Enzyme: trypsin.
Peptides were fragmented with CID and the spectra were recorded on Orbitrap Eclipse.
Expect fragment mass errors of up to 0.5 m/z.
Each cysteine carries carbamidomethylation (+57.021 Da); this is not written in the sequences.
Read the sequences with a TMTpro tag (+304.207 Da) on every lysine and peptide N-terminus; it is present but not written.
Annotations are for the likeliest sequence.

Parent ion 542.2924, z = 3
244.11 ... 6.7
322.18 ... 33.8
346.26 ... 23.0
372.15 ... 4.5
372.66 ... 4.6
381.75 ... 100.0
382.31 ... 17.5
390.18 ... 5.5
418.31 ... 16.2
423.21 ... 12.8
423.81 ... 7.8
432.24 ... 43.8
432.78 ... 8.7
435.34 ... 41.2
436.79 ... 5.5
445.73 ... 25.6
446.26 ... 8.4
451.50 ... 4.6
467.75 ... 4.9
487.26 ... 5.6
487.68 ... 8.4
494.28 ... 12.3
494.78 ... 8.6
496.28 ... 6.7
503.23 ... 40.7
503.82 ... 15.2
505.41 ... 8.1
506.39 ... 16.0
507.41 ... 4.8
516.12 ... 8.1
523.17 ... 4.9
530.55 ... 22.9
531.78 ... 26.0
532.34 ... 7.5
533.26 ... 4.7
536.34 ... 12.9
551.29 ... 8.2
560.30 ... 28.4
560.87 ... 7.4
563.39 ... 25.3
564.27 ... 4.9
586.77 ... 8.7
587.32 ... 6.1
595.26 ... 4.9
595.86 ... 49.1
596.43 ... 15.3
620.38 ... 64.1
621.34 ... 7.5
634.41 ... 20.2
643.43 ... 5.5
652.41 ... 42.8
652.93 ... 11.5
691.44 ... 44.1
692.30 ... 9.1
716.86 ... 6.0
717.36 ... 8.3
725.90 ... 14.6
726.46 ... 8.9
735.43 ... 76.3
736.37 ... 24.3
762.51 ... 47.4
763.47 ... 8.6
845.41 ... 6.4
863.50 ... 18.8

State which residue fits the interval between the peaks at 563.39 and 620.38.
Difference 56.99, in line with glycine (G) (residue mass 57.02).

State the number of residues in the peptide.
13 residues long.

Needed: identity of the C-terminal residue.
R, that is, arginine.

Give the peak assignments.
  735.43 y7
  620.38 y6
  595.86 b10²⁺
  762.51 b5
  691.44 b4
  432.24 y8²⁺
  652.41 b11²⁺
  435.34 y3
  503.23 b7²⁺
  322.18 y2
  560.30 b9²⁺
  531.78 b8²⁺
  445.73 b6²⁺
  563.39 y5
  736.37 y7 iso1
  634.41 b3
  863.50 y8
  418.31 b1
  506.39 y4
  725.90 b12²⁺
  536.34 p-H2O³⁺
  494.28 b7-H2O²⁺
  692.30 b4 iso1
  763.47 b5 iso1
  551.29 b9-H2O²⁺
  505.41 b2
  621.34 y6 iso1
  496.28 y10²⁺
  643.43 b11-H2O²⁺
  436.79 b6-H2O²⁺
  564.27 y5 iso1
  467.75 y9²⁺
  507.41 y4 iso1

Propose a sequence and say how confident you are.
#1 LSEGAQDGGALFR, 99%

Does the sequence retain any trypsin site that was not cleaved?
No missed sites.